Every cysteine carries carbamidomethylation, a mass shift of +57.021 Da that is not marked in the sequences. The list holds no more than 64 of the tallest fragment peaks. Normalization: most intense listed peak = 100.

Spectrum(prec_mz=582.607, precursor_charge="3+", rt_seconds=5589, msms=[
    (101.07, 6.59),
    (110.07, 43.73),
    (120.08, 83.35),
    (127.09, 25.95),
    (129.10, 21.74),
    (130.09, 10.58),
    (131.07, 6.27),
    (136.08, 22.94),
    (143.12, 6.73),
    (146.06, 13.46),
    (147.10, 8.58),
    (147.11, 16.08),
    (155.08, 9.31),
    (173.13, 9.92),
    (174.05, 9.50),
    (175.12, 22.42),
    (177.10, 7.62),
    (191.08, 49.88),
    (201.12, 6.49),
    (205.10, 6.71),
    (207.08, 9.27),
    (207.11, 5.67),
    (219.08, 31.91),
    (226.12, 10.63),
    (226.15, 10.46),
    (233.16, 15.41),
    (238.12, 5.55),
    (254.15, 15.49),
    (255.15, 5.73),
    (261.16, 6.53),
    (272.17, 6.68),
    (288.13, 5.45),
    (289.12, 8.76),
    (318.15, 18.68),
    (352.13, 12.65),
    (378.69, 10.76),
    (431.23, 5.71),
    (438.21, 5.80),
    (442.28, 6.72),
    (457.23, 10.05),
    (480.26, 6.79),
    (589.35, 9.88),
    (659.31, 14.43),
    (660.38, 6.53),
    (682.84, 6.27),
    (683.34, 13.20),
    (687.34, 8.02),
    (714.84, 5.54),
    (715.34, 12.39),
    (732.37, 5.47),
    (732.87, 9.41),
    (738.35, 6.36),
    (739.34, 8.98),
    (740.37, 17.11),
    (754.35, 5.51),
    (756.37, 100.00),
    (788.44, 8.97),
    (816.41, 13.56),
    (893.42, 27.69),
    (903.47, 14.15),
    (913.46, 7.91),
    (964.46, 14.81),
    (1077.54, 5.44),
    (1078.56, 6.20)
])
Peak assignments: 110.07 [imm. H]; 120.08 [imm. F]; 136.08 [imm. Y]; 175.12 [y1]; 378.69 [y6++]; 438.21 [y7-H2O++]; 480.26 [y4]; 738.35 [y6-H2O]; 739.34 [y6-NH3]; 756.37 [y6]; 893.42 [y7]; 964.46 [y8]; 1077.54 [y9]
First choice: MAVGFM[Dioxidation]LAHP[Oxidation]YGFTR [very low, 35%]
Precursor neutral mass: 1744.799 Da

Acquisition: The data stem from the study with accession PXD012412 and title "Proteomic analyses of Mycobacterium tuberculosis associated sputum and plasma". Organisms in this study: Mycobacterium tuberculosis and Homo sapiens. Sample details: extract: FASP tryptic digest. The digesting enzyme was trypsin. Instrument: Q Exactive, HCD.